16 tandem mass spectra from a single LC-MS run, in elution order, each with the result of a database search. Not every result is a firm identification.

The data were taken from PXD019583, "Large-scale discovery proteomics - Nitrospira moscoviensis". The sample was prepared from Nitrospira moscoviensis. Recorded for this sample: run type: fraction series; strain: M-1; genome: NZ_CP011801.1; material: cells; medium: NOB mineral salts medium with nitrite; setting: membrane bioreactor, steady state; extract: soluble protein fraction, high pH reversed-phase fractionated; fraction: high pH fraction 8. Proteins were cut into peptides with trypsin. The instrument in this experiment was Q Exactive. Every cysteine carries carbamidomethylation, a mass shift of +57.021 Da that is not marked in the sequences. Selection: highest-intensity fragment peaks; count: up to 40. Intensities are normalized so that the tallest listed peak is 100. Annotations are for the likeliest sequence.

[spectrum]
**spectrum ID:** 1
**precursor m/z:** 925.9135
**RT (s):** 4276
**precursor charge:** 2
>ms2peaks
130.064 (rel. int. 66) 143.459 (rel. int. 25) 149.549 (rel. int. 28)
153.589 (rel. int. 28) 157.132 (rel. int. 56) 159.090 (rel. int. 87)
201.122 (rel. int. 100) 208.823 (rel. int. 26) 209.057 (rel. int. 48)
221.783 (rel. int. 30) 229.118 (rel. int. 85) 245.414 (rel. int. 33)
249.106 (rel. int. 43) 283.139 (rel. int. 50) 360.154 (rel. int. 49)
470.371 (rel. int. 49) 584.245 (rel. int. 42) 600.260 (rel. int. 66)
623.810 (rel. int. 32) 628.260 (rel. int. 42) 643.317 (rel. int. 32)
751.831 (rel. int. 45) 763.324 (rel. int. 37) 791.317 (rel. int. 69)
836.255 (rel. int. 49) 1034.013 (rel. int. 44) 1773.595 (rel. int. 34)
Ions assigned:
249.11 y2
229.12 b2
360.15 b3
628.26 b5
791.32 b6
751.83 b12++
201.12 a2
600.26 a5
763.32 a6
283.14 PGQ internal
584.25 PGQWD internal
159.09 immonium W
Possible identities:
* DLMMHYKPGQWDVTE at M+1 (confidence 0.90)
Theoretical neutral mass: 1848.8175 Da
Species: Nitrospira moscoviensis
Order not shown by the fragments: D1-L2, M4-H5, K7-D12, T14-E15

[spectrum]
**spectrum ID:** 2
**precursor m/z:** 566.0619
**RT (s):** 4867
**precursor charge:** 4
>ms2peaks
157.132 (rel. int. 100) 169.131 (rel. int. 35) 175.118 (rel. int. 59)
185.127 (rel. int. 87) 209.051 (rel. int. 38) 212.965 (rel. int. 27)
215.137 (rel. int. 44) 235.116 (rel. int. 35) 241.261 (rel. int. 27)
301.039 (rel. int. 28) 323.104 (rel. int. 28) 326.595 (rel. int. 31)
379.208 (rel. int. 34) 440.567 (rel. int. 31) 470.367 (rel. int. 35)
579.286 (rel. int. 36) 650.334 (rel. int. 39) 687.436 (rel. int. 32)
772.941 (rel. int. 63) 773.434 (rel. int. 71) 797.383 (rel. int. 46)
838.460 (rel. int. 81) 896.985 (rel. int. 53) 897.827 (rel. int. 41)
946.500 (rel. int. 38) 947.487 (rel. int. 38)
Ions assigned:
175.12 y1
772.94 y14++
838.46 y15++
946.50 y17++
185.13 b2
157.13 a2
Possible identities:
* LAIATDMGELKRPFAGIMAVR at M+1 (confidence 0.90)
Theoretical neutral mass: 2259.2232 Da
Species: Nitrospira moscoviensis
Order not shown by the fragments: L1-A2, I3-A4, T5-D6, G8-V20

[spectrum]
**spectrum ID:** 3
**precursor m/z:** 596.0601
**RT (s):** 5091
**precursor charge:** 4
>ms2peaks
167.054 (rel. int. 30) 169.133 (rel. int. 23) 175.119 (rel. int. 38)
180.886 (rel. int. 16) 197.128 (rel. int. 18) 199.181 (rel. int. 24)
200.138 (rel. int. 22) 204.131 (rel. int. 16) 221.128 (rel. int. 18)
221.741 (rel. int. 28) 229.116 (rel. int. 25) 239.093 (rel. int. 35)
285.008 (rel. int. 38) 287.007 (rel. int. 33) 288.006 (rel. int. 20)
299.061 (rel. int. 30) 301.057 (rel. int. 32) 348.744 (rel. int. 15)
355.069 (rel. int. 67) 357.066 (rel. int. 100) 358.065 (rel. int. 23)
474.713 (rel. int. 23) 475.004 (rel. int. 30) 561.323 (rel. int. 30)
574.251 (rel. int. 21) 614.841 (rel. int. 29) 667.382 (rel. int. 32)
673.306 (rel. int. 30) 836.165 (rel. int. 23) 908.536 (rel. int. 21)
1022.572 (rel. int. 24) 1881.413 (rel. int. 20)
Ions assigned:
175.12 y1
667.38 y5
908.54 y7
1022.57 y8
561.32 y9++
574.25 b5
673.31 b6
Possible identities:
* FSHAMVMNLDLVNLQHEIIR at M+1 (confidence 0.90)
Theoretical neutral mass: 2379.2191 Da
Species: Nitrospira moscoviensis
Order not shown by the fragments: F1-M5, M7-L11, L14-Q15, H16-I19

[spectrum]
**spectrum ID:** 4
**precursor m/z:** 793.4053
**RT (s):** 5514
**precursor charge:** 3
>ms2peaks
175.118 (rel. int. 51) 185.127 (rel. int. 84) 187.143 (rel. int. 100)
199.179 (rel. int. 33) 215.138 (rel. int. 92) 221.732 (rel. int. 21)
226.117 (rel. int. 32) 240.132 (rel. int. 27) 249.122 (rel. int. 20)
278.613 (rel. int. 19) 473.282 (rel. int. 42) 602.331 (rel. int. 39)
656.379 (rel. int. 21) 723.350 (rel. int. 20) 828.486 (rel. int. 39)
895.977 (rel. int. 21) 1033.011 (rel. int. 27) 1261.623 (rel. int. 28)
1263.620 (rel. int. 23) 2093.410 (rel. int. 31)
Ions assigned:
175.12 y1
473.28 y5
602.33 y6
828.49 y8
1261.62 y12
215.14 b2
187.14 a2
Possible identities:
* TLVWWGHHVACAMLLEGAGLR at M+1 (confidence 0.90)
Theoretical neutral mass: 2376.1983 Da
Species: Nitrospira moscoviensis
Order not shown by the fragments: T1-L2, V3-V9, A10-M13, G17-L20

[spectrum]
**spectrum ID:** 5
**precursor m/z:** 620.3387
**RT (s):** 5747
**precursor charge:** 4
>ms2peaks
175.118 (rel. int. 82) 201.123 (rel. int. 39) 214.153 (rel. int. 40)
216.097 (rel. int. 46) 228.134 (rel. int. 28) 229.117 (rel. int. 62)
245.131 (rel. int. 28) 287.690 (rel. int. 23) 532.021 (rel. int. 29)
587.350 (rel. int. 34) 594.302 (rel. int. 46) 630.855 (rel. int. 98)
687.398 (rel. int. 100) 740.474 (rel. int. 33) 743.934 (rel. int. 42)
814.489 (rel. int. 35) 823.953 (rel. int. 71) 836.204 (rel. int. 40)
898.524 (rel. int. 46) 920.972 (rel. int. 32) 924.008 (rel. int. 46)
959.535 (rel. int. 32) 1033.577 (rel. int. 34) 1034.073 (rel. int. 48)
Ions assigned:
175.12 y1
740.47 y6
587.35 y9++
630.86 y10++
687.40 y11++
743.93 y12++
823.95 y13++
924.01 y15++
959.54 y16++
216.10 b2
201.12 SI internal
Possible identities:
* SQPVFASICILSYNRPELLLR at M+2 (confidence 0.99)
Theoretical neutral mass: 2475.3308 Da
Species: Nitrospira moscoviensis
Order not shown by the fragments: S1-Q2, P3-F5, S7-I8, Y13-R15, P16-L20

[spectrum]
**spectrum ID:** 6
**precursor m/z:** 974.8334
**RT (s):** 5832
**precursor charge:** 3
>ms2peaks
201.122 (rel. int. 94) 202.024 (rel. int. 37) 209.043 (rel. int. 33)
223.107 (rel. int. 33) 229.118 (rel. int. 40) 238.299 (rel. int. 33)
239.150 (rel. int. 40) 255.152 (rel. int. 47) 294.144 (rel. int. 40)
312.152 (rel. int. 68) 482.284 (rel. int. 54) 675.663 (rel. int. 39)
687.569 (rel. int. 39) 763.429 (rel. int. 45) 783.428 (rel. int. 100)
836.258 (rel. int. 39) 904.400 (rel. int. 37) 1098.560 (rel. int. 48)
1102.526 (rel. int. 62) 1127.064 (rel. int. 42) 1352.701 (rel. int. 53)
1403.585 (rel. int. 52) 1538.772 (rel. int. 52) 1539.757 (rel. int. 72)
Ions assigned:
482.28 y4
783.43 y7
1352.70 y12
1538.77 y13
229.12 b2
1098.56 b20++
312.15 b3-H2O
201.12 a2
Possible identities:
* EVTVQLGDADVQKWAQEQLGMIAVHR at M+1 (confidence 0.50)
* EVTVQLGDADVQ[Deamidated]KWAQEQLGMIAVHR (confidence 0.10)
The extra dalton could be deamidation or an isotope peak.

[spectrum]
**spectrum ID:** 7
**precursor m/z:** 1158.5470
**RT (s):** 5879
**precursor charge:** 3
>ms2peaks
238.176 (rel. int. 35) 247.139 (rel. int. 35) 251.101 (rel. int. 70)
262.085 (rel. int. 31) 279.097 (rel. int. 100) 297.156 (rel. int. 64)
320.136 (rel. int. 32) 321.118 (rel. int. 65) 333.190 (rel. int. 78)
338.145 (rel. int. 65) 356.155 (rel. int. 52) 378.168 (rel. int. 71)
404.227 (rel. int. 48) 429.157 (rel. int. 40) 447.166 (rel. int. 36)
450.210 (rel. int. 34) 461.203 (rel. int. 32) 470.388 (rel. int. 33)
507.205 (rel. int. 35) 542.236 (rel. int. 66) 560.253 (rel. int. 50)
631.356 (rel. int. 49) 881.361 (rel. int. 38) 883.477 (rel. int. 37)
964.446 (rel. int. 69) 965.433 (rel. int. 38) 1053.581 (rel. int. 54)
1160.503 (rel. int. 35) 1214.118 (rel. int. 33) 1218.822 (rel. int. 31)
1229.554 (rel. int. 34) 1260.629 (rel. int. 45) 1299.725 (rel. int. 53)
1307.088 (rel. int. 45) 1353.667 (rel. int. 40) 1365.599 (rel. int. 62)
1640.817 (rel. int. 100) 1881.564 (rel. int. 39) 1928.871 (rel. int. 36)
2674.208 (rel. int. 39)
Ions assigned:
883.48 y8
1053.58 y10
1299.73 y12
1640.82 y15
1260.63 y22++
1353.67 y23++
279.10 b2
378.17 b3
507.21 b4
1928.87 b15
1160.50 b18++
1365.60 b23-NH3++
251.10 a2
Possible identities:
* DYVEMQWLMLQQEHPEDFVVATGVQHSVR at M+2 (confidence 0.85)
* DYVEMQ[Deamidated]WLMLQQEHPEDFVVATGVQHSVR at M+1 (confidence 0.05)
The extra dalton could be deamidation or an isotope peak.
Theoretical neutral mass: 3470.6387 Da
Species: Nitrospira moscoviensis
Order not shown by the fragments: D1-Y2, M5-Q6, L8-H14, E16-D17, V20-A21, T22-R29

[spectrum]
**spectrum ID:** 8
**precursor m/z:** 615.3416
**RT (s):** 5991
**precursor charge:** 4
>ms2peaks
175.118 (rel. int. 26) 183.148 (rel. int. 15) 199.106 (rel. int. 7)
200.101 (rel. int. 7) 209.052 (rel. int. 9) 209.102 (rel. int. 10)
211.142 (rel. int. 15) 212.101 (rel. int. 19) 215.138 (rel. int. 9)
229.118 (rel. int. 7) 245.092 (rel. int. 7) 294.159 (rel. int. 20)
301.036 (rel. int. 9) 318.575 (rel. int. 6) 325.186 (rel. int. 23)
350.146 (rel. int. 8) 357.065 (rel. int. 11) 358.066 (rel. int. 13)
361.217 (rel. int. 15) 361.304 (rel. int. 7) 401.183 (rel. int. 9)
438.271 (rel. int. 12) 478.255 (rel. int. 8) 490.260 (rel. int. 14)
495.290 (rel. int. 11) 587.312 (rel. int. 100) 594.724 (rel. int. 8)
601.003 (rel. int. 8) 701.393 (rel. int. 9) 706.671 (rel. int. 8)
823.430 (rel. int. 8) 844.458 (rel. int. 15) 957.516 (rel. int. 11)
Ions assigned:
175.12 y1
361.22 y3
490.26 y4
587.31 y5
294.16 y5++
212.10 b2
325.19 b3
438.27 b4
495.29 b5
844.46 y16-H2O++
183.15 PL-CO internal
200.10 QA internal
211.14 PL internal
Possible identities:
* NPLIGIGSLATHLAEQAALPESVR at M+1 (confidence 0.90)
Theoretical neutral mass: 2456.3387 Da
Species: Nitrospira moscoviensis
Order not shown by the fragments: N1-P2, I6-L19, S22-V23

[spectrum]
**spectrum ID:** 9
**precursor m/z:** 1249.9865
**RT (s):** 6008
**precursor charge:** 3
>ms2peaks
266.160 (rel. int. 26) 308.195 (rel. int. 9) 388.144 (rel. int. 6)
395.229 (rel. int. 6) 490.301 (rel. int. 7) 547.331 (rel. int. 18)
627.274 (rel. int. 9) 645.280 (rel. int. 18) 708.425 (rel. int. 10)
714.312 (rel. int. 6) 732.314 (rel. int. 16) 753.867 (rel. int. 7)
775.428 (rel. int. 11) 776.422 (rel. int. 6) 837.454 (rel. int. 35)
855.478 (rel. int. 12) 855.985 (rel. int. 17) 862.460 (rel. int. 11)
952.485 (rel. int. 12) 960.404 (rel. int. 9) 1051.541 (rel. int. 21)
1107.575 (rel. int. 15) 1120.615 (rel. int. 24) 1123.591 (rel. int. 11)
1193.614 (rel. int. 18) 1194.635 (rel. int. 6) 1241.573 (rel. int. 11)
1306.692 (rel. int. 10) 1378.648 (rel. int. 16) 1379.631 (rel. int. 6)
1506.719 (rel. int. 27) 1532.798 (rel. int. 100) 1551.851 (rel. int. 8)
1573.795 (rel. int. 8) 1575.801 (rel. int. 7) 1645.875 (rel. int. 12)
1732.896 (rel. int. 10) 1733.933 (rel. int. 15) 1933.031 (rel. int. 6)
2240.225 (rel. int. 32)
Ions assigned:
837.45 y6
952.49 y7
1051.54 y8
1193.61 y10
1306.69 y11
1532.80 y13
1645.88 y14
1732.90 y15
1933.03 y17
2240.23 y20
1120.62 y20++
388.14 b4
645.28 b6
732.31 b7
960.40 b9
1241.57 b12
1378.65 b13
1506.72 b14
753.87 b14++
1107.58 b21++
627.27 b6-H2O
714.31 b7-H2O
266.16 HK internal
308.20 PPI internal
395.23 PPIS internal
547.33 PAIHK internal
Possible identities:
* GTNDKESPMPAIHKPPISLSLPELAAVDTWLYVR at M+2 (confidence 0.90)
Theoretical neutral mass: 3744.9549 Da
Species: Nitrospira moscoviensis
Order not shown by the fragments: G1-D4, K5-E6, P8-M9, P10-I12, P15-I17, S18-L19, P22-E23, T29-R34

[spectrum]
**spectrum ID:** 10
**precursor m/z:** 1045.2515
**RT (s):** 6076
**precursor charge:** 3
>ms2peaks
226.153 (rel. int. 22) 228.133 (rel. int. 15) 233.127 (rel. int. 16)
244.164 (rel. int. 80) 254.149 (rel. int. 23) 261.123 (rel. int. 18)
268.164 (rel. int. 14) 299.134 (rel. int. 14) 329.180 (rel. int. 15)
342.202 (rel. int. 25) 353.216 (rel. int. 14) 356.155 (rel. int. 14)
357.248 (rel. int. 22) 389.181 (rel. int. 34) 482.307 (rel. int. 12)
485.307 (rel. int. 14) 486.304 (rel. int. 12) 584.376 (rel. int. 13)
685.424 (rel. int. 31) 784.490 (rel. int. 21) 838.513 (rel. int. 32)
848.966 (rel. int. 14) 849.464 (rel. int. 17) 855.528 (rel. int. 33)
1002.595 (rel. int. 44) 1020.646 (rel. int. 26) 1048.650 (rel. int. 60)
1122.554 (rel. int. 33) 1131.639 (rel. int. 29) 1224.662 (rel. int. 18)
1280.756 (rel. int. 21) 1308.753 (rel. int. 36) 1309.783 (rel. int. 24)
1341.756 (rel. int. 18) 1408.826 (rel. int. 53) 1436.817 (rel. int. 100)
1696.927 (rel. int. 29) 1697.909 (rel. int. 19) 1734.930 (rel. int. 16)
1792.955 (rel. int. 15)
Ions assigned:
244.16 y2
357.25 y3
485.31 y4
584.38 y5
685.42 y6
784.49 y7
855.53 y8
1002.60 y9
1131.64 y10
1696.93 y16
848.97 y16++
342.20 b3
838.51 b7
1048.65 b9
1308.75 b11
1436.82 b12
1224.66 b22++
226.15 y2-H2O
1408.83 a12
228.13 LN internal
233.13 PY-CO internal
261.12 PY internal
268.16 GPL internal
299.13 PSN internal
329.18 TVQ internal
356.16 PSNG internal
389.18 PYQ internal
849.46 y16++ M+1
Possible identities:
* VLELNIRPLPYQPSNGPLEFAVTVQLPK at M+1 (confidence 0.90)
* VLELNIRPLPYQPSN[Deamidated]GPLEFAVTVQLPK (confidence 0.10)
The extra dalton could be deamidation or an isotope peak.
Theoretical neutral mass: 3131.7383 Da
Species: Nitrospira moscoviensis
Order not shown by the fragments: V1-E3, L4-R7, P8-L9, P10-Y11, P13-L18, P27-K28

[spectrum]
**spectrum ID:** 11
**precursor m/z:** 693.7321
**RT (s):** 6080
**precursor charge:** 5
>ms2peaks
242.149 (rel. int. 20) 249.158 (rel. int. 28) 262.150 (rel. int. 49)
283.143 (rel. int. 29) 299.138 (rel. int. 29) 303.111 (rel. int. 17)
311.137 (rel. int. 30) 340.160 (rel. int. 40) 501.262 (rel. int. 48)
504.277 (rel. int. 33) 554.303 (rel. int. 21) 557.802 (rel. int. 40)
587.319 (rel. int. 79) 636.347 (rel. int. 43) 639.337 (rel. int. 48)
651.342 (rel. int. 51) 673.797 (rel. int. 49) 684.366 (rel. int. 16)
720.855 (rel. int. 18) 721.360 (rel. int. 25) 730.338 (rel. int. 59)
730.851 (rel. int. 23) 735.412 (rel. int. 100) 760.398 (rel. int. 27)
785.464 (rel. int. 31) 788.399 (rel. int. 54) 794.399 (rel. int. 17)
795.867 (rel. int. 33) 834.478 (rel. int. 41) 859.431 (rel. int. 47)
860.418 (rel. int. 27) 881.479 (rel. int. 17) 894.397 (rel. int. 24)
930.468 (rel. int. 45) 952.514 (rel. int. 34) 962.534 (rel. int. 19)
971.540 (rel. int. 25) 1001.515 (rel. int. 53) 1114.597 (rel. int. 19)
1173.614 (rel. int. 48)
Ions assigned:
262.15 y2
504.28 y4
651.34 y5
788.40 y6
859.43 y7
930.47 y8
1001.52 y9
501.26 y9++
1114.60 y10
557.80 y10++
639.34 y11++
720.86 y12++
794.40 y13++
673.80 b12++
730.34 b13++
795.87 b14++
894.40 b16-H2O++
283.14 FY-CO internal
303.11 AAC internal
311.14 FY internal
721.36 y12++ M+1
Possible identities:
* AAACELKDDRTDIMQSAFYYLAAAHFLESR at M+1 (confidence 0.90)
Theoretical neutral mass: 3462.6337 Da
Species: Nitrospira moscoviensis
Order not shown by the fragments: A1-D12, Q15-A17, L27-E28, S29-R30

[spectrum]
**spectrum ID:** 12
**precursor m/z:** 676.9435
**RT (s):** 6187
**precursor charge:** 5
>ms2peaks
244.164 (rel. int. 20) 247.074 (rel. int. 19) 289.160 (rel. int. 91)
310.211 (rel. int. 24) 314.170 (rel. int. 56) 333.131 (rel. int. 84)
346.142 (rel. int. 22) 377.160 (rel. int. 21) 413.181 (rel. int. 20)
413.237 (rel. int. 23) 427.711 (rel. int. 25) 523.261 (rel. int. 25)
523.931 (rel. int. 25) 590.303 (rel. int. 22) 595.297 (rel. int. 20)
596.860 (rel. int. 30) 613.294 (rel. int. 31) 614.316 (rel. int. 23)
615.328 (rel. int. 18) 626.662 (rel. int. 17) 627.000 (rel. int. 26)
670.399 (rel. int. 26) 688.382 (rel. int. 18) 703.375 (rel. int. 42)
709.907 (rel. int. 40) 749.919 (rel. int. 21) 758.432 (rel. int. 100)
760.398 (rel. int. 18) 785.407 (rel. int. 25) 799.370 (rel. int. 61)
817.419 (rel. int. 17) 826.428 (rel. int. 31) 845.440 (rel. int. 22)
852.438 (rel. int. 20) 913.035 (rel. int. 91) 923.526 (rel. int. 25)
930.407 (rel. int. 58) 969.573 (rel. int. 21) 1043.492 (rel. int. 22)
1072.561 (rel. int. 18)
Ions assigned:
595.30 y4
845.44 y6
1072.56 y8
852.44 y14++
Possible identities:
* FGDKPKDVVVMAGDGGTADIGFQQVLHSWFR at M+3 (confidence 0.50)

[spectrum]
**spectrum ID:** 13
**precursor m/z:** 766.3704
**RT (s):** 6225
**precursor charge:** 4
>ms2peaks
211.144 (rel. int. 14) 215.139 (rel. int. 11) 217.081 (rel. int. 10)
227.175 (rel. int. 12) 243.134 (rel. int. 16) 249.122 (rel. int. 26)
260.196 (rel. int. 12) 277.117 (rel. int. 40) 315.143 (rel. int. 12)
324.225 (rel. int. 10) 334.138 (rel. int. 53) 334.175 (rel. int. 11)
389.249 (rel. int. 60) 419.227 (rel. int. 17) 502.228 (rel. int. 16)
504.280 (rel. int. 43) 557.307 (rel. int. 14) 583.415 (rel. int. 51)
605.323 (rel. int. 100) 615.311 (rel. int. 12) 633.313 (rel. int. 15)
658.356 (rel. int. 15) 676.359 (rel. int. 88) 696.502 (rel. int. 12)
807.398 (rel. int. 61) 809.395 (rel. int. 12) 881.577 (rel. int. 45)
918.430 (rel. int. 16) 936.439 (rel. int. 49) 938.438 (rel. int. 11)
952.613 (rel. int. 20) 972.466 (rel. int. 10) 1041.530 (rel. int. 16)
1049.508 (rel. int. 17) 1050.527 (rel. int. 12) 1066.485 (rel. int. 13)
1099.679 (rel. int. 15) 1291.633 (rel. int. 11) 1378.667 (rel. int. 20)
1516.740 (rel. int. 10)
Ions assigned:
389.25 y3
504.28 y4
605.32 y5
676.36 y6
807.40 y7
936.44 y8
334.18 b3
918.43 y8-H2O
502.23 b5-H2O
615.31 b6-H2O
215.14 TL internal
217.08 SE internal
227.18 LI internal
243.13 EL internal
249.12 FT internal
277.12 FE internal
315.14 WQ internal
334.14 FEG internal
Possible identities:
* SVFEGLWQTSYFTHSELIEMATDTLR at M+1 (confidence 0.90)
Theoretical neutral mass: 3060.4539 Da
Species: Nitrospira moscoviensis
Order not shown by the fragments: S1-F3, E4-I18, T24-R26

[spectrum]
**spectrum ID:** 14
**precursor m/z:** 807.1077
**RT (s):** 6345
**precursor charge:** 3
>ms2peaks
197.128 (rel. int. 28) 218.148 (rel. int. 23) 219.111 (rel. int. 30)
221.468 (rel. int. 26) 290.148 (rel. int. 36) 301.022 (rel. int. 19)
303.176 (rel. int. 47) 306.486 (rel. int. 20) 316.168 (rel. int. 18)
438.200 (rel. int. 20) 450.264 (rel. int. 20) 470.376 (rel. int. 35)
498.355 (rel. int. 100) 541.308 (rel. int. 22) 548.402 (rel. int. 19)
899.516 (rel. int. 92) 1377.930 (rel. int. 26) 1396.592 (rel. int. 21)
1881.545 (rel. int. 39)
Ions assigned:
218.15 y2
899.52 y9
450.26 y9++
219.11 b2
290.15 b3
Possible identities:
* AFAVACAVGGVAALFLPVSGDLLAK at M+2 (confidence 0.60)

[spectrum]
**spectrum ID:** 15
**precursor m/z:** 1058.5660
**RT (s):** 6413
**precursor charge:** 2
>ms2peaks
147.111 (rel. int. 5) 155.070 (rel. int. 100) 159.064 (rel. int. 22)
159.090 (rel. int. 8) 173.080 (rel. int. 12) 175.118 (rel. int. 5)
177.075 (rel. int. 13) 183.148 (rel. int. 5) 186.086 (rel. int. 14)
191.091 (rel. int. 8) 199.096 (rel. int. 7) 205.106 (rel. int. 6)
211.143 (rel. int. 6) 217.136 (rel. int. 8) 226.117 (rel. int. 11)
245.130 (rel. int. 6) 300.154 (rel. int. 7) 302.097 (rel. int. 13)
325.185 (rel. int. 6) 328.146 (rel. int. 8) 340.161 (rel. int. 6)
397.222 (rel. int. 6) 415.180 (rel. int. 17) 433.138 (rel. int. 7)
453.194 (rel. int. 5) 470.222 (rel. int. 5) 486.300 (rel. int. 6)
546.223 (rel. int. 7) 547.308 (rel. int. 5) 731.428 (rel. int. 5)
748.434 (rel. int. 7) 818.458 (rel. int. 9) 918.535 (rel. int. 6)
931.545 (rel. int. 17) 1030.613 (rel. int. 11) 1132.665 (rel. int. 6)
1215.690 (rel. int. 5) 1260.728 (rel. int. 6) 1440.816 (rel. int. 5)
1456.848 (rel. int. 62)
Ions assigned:
175.12 y1
748.43 y6
918.54 y8
1132.67 y10
1260.73 y11
1456.85 y13
245.13 b2
546.22 b5
217.14 a2
300.15 DAL internal
302.10 DDA internal
325.19 PVQ internal
415.18 LDDA internal
Possible identities:
* MLDDALPVQTLAVFLEIAR at M+1 (confidence 0.90)
Theoretical neutral mass: 2114.1446 Da
Species: Nitrospira moscoviensis
Order not shown by the fragments: M1-L2, D3-A5, P7-V8, T10-L11, A12-V13, F14-A18

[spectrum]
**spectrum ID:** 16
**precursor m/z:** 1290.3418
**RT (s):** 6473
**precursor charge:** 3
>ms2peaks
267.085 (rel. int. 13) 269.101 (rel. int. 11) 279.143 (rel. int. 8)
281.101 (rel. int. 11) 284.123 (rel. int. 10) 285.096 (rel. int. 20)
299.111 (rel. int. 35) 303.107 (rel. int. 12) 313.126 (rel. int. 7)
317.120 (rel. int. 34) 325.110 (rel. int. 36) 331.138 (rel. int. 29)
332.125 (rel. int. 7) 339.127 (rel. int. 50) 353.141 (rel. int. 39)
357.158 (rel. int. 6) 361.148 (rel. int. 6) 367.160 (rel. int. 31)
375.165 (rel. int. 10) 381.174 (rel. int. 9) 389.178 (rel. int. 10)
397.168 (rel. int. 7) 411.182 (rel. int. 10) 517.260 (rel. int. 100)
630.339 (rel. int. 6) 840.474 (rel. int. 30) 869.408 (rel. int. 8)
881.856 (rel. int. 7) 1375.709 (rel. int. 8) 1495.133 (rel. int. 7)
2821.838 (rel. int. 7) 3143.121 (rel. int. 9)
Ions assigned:
517.26 y5
630.34 y6
840.47 y8
332.13 b3
284.12 PAD internal
Possible identities:
* MEAIGTLAGGIAHEFNNSLTAVLGFSELALPLIPADSK at M+1 (confidence 0.55)